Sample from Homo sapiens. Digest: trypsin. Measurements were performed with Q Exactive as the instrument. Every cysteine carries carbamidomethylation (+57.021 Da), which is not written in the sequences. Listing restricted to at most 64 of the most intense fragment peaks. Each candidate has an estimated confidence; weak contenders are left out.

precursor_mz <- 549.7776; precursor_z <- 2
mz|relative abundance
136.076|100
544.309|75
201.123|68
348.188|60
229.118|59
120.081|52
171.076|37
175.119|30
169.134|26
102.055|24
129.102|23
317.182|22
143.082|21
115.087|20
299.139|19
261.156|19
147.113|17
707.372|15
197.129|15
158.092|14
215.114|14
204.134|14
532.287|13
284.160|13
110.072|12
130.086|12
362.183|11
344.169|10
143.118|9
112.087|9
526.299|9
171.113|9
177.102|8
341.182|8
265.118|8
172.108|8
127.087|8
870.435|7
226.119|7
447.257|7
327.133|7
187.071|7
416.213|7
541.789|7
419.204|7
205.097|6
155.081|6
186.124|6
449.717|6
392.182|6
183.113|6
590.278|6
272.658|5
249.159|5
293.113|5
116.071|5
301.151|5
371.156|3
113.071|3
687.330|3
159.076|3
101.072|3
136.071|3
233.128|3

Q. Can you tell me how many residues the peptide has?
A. Peptide length = 10 residues.

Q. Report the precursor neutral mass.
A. In daltons, 1097.541, from (m/z − 1.00728) × 2.

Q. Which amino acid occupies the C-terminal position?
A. Lysine (K)

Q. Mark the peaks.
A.
y1: 147.113
y2: 204.134
y3: 261.156
y4: 348.188
y5: 447.257
y6: 544.309
y6++: 272.658
y7: 707.372
y8: 870.435
b2: 229.118
b3: 392.182
y1-H2O: 129.102
y1-NH3: 130.086
y2-H2O: 186.124
y6-H2O: 526.299
a2: 201.123
internal PV-CO: 169.134
internal PV: 197.129
internal EY-CO: 265.118
internal PVS: 284.160
internal EY: 293.113
internal YY-CO: 299.139
internal VSGG: 301.151
internal YY: 327.133
internal PVSG: 341.182
imm E: 102.055
imm Y: 136.076

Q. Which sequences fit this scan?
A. VEYYPVSGGK
Estimated confidence: 99%